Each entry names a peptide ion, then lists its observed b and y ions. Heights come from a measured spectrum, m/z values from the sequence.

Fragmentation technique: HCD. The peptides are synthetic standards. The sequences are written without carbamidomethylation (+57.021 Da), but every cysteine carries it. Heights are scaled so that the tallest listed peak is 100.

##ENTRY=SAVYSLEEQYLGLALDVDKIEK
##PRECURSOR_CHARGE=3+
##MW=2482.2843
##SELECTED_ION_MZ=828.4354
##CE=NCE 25
mz            norm. int.    assignment
147.11        2             y1
159.08        24            b2
258.14        46            b3
276.16        2             y2
389.24        2             y3
421.21        7             b4
508.24        5             b5
515.79        2             y9^2
517.33        4             y4
600.85        2             y11^2
621.32        1             b6
632.36        2             y5
657.39        1             y12^2
731.43        4             y6
738.92        4             y13^2
802.95        6             y14^2
846.46        6             y7
867.47        17            y15^2
931.99        42            y16^2
959.54        7             y8
988.53        36            y17^2
1030.58       10            y9
1032.05       100           y18^2
1104.58       7             b20^2
1113.58       99            y19^2
1143.66       2             y10
1163.11       15            y20^2
1200.68       15            y11
1313.77       6             y12
1476.83       5             y13
//

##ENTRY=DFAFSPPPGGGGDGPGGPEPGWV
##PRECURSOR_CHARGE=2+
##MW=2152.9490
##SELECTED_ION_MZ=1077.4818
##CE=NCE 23
mz            norm. int.    assignment
263.10        7             b2
304.17        11            y2
334.14        29            b3
361.19        1             y3
458.24        100           y4
481.21        15            b4
568.24        36            b5
665.29        4             b6
684.34        8             y6
741.36        7             y7
762.35        5             b7
895.43        6             y9
916.42        3             b9
952.45        10            y10
973.44        3             b10
1030.46       3             b11
1124.50       2             y12
1181.52       3             y13
1202.51       3             b13
1238.54       2             y14
1259.53       3             b14
1295.57       1             y15
1392.62       3             y16
1413.61       2             b16
1470.63       4             b17
1489.67       2             y17
1586.72       8             y18
1696.72       1             b19
//

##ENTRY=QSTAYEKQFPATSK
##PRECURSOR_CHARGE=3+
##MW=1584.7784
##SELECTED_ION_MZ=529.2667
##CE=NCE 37
mz            norm. int.    assignment
147.11        19            y1
216.10        6             b2
234.14        27            y2
252.14        17            y5^2
335.19        31            y3
406.23        18            y4
453.76        6             y8^2
503.28        100           y5
599.81        8             y10^2
635.33        7             y11^2
650.35        40            y6
685.85        4             y12^2
729.37        3             y13^2
778.41        14            y7
808.38        9             b7
906.50        11            y8
1035.55       6             y9
1198.61       2             y10
//

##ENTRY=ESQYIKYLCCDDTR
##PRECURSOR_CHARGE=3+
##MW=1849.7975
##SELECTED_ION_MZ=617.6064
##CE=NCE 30
mz            norm. int.    assignment
175.12        8             y1
217.08        6             b2
276.17        100           y2
333.63        5             y5^2
345.14        5             b3
391.19        15            y3
413.64        13            y6^2
470.19        3             y7^2
506.22        24            y4
508.20        4             b4
551.72        3             y8^2
615.77        74            y9^2
666.25        57            y5
672.31        40            y10^2
673.30        13            b10^2
753.84        42            y11^2
817.87        9             y12^2
826.28        60            y6
861.38        6             y13^2
912.45        3             b7
939.37        32            y7
1102.43       42            y8
1230.52       9             y9
//

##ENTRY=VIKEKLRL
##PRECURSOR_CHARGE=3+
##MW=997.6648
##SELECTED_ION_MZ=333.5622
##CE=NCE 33
mz            norm. int.    assignment
132.10        7             y1
288.20        11            y2
393.76        40            y6^2
401.29        16            y3
450.31        7             y7^2
529.38        38            y4
658.42        100           y5
786.52        26            y6
//

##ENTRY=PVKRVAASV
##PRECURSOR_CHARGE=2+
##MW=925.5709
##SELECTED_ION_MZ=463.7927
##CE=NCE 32
mz            norm. int.    assignment
118.09        18            y1
197.13        19            b2
205.12        36            y2
276.16        3             y3
326.22        11            b6^2
361.74        27            b7^2
365.73        3             y7^2
405.25        36            b8^2
415.27        7             y8^2
481.32        7             b4
580.39        6             b5
602.36        13            y6
651.43        18            b6
722.47        39            b7
730.46        100           y7
809.50        18            b8
829.53        55            y8
//

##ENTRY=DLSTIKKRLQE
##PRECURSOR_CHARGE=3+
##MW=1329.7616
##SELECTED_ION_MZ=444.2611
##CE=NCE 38
mz            norm. int.    assignment
148.06        18            y1
229.12        19            b2
276.12        5             y2
389.20        2             y3
401.25        37            y6^2
457.79        29            y7^2
508.32        20            y8^2
545.30        33            y4
551.83        78            y9^2
608.37        3             y10^2
673.40        100           y5
801.49        99            y6
914.58        29            y7
1015.63       2             y8
1102.66       2             y9
//

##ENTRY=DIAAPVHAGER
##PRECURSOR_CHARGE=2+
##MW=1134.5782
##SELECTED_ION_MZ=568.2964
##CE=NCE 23
mz            norm. int.    assignment
175.12        2             y1
229.12        22            b2
300.16        61            b3
361.18        4             y3
371.19        38            b4
383.20        39            y7^2
418.72        31            y8^2
432.22        5             y4
454.24        52            y9^2
468.25        2             b5
510.78        13            y10^2
567.31        2             b6
569.28        9             y5
668.35        3             y6
704.37        3             b7
765.40        100           y7
775.41        2             b8
836.44        14            y8
907.47        22            y9
961.47        2             b10
//

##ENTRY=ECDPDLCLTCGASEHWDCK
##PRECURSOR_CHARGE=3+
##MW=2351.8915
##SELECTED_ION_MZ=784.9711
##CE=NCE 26
mz            norm. int.    assignment
147.11        7             y1
290.08        13            b2
307.14        21            y2
405.11        6             b3
422.17        5             y3
481.20        2             y7^2
545.22        5             y9^2
608.25        5             y4
625.24        11            y10^2
675.76        29            y11^2
730.27        4             b6
732.31        21            y12^2
745.31        7             y5
812.32        57            y13^2
868.86        30            y14^2
874.35        2             y6
926.38        18            y15^2
961.38        7             y7
974.90        100           y16^2
1003.39       2             b8
1023.88       5             b17^2
1032.42       49            y8
1089.44       10            y9
1249.47       7             y10
1350.52       8             y11
1463.60       2             y12
//

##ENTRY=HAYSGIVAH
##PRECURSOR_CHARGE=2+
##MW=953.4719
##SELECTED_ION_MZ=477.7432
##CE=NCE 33
mz            norm. int.    assignment
156.08        100           y1
209.10        38            b2
227.11        27            y2
326.18        7             y3
372.17        3             b3
409.21        1             y8^2
496.29        2             y5
516.22        7             b5
583.32        3             y6
629.30        16            b6
728.37        8             b7
746.38        8             y7
799.41        6             b8
817.42        6             y8
//